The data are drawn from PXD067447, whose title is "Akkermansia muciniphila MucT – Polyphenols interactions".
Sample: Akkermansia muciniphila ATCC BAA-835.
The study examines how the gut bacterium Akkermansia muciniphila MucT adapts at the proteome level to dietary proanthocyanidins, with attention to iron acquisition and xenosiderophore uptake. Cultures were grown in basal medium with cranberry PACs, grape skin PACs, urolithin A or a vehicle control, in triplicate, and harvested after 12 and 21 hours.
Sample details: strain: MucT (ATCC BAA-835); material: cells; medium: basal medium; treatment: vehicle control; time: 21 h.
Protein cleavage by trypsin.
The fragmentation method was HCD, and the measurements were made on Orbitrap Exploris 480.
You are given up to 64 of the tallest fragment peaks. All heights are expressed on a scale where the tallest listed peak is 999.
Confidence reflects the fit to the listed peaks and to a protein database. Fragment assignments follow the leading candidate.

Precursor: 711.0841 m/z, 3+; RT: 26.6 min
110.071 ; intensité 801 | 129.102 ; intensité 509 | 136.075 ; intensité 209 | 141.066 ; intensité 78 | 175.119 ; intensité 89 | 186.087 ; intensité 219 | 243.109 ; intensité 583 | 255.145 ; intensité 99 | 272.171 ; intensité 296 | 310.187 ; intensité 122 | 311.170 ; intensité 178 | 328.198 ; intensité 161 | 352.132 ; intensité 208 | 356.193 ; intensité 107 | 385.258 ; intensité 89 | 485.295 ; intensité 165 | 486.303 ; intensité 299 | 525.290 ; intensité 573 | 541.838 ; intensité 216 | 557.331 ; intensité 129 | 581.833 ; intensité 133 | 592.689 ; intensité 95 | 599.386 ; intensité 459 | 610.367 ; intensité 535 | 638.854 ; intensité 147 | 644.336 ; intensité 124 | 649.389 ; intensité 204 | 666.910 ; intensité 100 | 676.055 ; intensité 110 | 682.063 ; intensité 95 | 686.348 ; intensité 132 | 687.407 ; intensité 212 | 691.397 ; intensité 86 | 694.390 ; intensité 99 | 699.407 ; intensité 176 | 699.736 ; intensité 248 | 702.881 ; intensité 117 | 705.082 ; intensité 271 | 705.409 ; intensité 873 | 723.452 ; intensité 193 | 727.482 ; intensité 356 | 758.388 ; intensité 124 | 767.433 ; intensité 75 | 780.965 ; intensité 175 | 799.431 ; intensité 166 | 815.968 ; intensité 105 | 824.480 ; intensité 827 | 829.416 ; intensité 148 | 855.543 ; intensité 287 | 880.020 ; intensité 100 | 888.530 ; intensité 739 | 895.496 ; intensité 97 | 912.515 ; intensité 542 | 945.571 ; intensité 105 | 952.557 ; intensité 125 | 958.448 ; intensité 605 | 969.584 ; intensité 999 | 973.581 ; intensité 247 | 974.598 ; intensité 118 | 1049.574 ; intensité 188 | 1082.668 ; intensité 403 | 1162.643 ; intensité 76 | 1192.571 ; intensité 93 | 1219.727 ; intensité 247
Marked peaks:
175.119: y1 +R
272.171: y2 +P
385.258: y3 +I
486.303: y4 +T
599.386: y5 +L
727.482: y6 +K
855.543: y7 +Q
969.584: y8 +N
485.295: y8 2+
1082.668: y9 +I
541.838: y9 2+
1219.727: y10 +H
610.367: y10 2+
666.910: y11 2+ +I
723.452: y12 2+ +L
780.965: y13 2+ +D
824.480: y14 2+ +S
888.530: y15 2+ +K
973.581: y17 2+ +GL
649.389: y17 3+
687.407: y18 3+ +N
186.087: b2 +AN
243.109: b3 +G
356.193: b4 +L
686.348: b7 +KSD
799.431: b8 +L
912.515: b9 +I
1049.574: b10 +H
525.290: b10 2+
581.833: b11 2+ +I
638.854: b12 2+ +N
702.881: b13 2+ +Q
255.145: y2-NH3
952.557: y8-NH3
815.968: y14-NH3 2+
880.020: y15-NH3 2+
895.496: b9-NH3
328.198: a4
705.082: precursor-H2O 3+
705.409: precursor-NH3 3+
110.071: H immonium
Peptide candidates:
  ANGLKSDLIHINQKLTIPR (confidence 99%)
Modified residues: none; Molecular formula: C94H163N29O27; Theoretical neutral mass: 2130.2273 Da; Intensity explained: 77%; Species: Akkermansia muciniphila; Order not fixed by the main ion series: none